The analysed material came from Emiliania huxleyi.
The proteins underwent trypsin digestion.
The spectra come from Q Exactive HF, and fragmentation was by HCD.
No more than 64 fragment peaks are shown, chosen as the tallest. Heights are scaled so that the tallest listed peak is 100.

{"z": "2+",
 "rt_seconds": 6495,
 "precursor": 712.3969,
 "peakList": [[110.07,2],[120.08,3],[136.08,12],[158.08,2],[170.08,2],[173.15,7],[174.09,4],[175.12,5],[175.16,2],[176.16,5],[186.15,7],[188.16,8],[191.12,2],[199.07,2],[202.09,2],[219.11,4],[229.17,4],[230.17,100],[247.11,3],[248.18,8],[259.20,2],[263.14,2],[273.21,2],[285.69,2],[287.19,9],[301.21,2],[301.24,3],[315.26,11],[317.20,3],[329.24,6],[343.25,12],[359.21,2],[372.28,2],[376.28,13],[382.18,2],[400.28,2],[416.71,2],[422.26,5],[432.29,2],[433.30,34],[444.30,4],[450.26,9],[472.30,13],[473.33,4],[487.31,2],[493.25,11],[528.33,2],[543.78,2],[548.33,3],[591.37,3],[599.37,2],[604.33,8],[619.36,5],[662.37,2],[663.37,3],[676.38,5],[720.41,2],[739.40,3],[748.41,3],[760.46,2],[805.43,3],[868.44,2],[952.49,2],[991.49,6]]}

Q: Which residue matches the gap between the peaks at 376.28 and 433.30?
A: The peaks are 57.02 apart, matching glycine (G) with residue mass 57.02.

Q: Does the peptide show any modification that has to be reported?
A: Yes, the following: a TMT 6/10/11-plex tag on the N-terminus and a TMT 6/10/11-plex tag on K9.

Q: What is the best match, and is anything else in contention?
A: [TMT6plex]-IEFEGADGK[TMT6plex]
Confidence: 0.99
Next best: n/a

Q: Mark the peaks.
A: 230.17 tag ion, 433.30 y2, 376.28 y1, 472.30 b2, 343.25 b1, 315.26 a1, 991.49 b7, 676.38 y5, 619.36 b3, 444.30 a2, 120.08 immonium F, 548.33 y3, 748.41 b4, 805.43 b5, 591.37 a3, 952.49 y7, 720.41 a4

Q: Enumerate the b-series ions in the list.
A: b1, b2, b3, b4, b5 and b7.

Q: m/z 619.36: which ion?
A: The peak at m/z 619.36 is b3: the first 3 residues (IEF), charge 1+.

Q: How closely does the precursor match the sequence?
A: Calculated m/z: 712.3953; error: +2.3 ppm.

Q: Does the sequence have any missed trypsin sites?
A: No missed sites.